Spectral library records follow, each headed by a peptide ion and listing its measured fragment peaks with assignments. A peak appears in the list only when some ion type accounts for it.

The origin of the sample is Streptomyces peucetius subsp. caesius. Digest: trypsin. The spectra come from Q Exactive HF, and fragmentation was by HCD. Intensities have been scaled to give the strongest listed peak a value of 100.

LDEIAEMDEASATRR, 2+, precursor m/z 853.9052
157.108 -> 7 = y1-H2O
158.093 -> 6 = y1-NH3
175.119 -> 71 = y1
201.088 -> 11 = internal AE
201.123 -> 9 = a2
215.140 -> 8 = internal EI-CO
229.118 -> 56 = b2
243.134 -> 6 = internal EI
245.077 -> 13 = internal DE
330.167 -> 7 = a3
358.161 -> 83 = b3
395.712 -> 49 = y7^2+
429.197 -> 18 = internal DEIA
443.252 -> 11 = a4
471.244 -> 10 = b4
518.745 -> 23 = y9^2+
542.282 -> 9 = b5
573.310 -> 14 = y5-NH3
583.262 -> 6 = y10^2+
618.787 -> 8 = y11^2+
644.345 -> 11 = y6-NH3
661.376 -> 11 = y6
675.329 -> 21 = y12^2+
730.845 -> 22 = y13-H2O^2+
739.848 -> 100 = y13^2+
772.411 -> 8 = y7-H2O
773.383 -> 11 = y7-NH3
790.417 -> 42 = y7
844.902 -> 20 = parent-H2O^2+
845.402 -> 24 = parent-NH3^2+
888.405 -> 12 = y8-NH3
917.399 -> 8 = b8
1019.457 -> 21 = y9-NH3
1036.488 -> 11 = y9
1148.512 -> 17 = y10-NH3
1219.536 -> 26 = y11-NH3
1236.555 -> 12 = y11
1532.693 -> 15 = b14
Reliability: confident

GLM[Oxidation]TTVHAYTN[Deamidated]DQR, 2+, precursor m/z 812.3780
143.118 -> 8 = a2
158.093 -> 4 = y1-NH3
171.113 -> 6 = b2
175.120 -> 17 = y1
209.104 -> 7 = internal HA
231.080 -> 8 = internal M[Oxidation]T-H2O
249.092 -> 5 = internal M[Oxidation]T
254.151 -> 4 = b3-CH4SO
286.150 -> 8 = y2-NH3
303.178 -> 100 = y2
318.149 -> 9 = b3
418.203 -> 18 = y3
503.227 -> 13 = y8^2+
601.297 -> 5 = b6-H2O
634.282 -> 6 = y5
653.807 -> 4 = y11^2+
692.370 -> 6 = b7-CH4SO
695.324 -> 5 = y12-CH4SO^2+
727.321 -> 4 = y12^2+
738.359 -> 4 = b7-H2O
756.367 -> 9 = b7
763.405 -> 6 = b8-CH4SO
780.381 -> 21 = parent-CH4SO^2+
797.342 -> 20 = y6
827.407 -> 5 = b8
868.381 -> 32 = y7
1005.442 -> 53 = y8
1104.517 -> 18 = y9
1205.547 -> 9 = y10
1257.582 -> 7 = b12-CH4SO
1306.599 -> 12 = y11
1321.572 -> 8 = b12
Reliability: confident

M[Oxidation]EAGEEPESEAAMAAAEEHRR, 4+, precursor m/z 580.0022
175.119 -> 34 = y1
187.071 -> 11 = internal GE
189.087 -> 8 = internal ES-CO
199.072 -> 8 = internal ES-H2O
199.107 -> 21 = internal EP-CO
201.088 -> 8 = internal EA
213.087 -> 7 = b2-CH4SO
217.082 -> 15 = internal ES
227.102 -> 28 = internal EP
258.108 -> 9 = internal EAG
274.123 -> 7 = internal AAM
277.087 -> 18 = b2
288.118 -> 6 = internal SEA
296.126 -> 8 = internal PES-H2O
314.135 -> 7 = internal PES
348.122 -> 22 = b3
387.153 -> 7 = internal EAGE
434.724 -> 7 = y7^2+
468.282 -> 8 = y3
470.245 -> 17 = y8^2+
516.182 -> 9 = b5-H2O
534.188 -> 16 = b5
535.760 -> 27 = y9^2+
552.255 -> 8 = y15^3+
571.282 -> 44 = y10^2+
599.232 -> 11 = b6-CH4SO
606.799 -> 60 = y11^2+
645.220 -> 6 = b6-H2O
662.324 -> 7 = y12-H2O^2+
662.816 -> 7 = y12-NH3^2+
663.226 -> 31 = b6
671.326 -> 18 = y12^2+
714.836 -> 100 = y13^2+
770.356 -> 18 = y14-H2O^2+
779.355 -> 23 = y14^2+
827.888 -> 17 = y15^2+
Reliability: confident

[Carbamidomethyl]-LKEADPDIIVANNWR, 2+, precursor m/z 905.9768
143.118 -> 66 = a1
159.091 -> 2 = W immonium
175.119 -> 7 = y1
213.087 -> 2 = internal DP
240.135 -> 5 = internal KE-H2O
258.143 -> 2 = internal KE
299.208 -> 27 = b2
326.171 -> 3 = internal PDI
329.182 -> 2 = internal KEA
361.201 -> 2 = y2
410.237 -> 3 = b3-H2O
428.252 -> 14 = b3
439.258 -> 2 = internal PDII
444.209 -> 12 = internal KEAD
458.216 -> 2 = y3-NH3
499.291 -> 4 = b4
589.283 -> 4 = y4
614.315 -> 21 = b5
660.322 -> 10 = y5
759.390 -> 12 = y6
820.924 -> 5 = y14^2+
826.398 -> 2 = b7
872.473 -> 12 = y7
939.473 -> 3 = b8
985.557 -> 19 = y8
1100.577 -> 4 = y9
1180.609 -> 4 = y10-NH3
1197.637 -> 100 = y10
1312.670 -> 14 = y11
1383.703 -> 15 = y12
1494.725 -> 3 = y13-H2O
1512.747 -> 23 = y13
Reliability: probable